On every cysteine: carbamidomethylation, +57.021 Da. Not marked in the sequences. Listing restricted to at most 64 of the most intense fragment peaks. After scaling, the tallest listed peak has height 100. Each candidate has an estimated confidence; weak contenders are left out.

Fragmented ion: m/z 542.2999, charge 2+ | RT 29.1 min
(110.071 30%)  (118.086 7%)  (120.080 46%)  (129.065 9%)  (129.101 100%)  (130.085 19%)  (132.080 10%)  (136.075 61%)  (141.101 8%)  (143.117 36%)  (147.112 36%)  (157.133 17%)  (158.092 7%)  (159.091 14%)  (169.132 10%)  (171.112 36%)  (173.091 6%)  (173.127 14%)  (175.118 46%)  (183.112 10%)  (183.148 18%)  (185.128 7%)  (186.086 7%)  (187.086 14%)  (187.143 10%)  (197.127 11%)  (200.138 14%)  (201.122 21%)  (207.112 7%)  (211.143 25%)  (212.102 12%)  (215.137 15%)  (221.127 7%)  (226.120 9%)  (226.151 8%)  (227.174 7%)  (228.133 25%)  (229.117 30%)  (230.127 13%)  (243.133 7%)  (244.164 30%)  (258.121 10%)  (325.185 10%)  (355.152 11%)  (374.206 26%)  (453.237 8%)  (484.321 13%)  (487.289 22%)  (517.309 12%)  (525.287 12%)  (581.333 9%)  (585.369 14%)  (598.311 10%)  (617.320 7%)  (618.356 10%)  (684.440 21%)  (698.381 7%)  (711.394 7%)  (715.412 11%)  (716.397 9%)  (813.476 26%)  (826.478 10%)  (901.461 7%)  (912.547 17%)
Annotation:
y1 +V: 118.086
y3 +QQ: 374.206
y4 +I: 487.289
y6 +PN: 698.381
y7 +K: 826.478
b2 +AW: 258.121
y2-18: 228.133
y2-17: 229.117
a2: 230.127
imm. W: 159.091
Proposed peptide: AWKPNIQQV
Match probability: 60%
Could also be: none
Measured neutral mass: 1082.585 Da

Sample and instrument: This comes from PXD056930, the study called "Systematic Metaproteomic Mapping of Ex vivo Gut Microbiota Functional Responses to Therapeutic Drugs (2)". Proteolysis was carried out with trypsin. MS2 spectra: HCD, acquired on Orbitrap Exploris 480.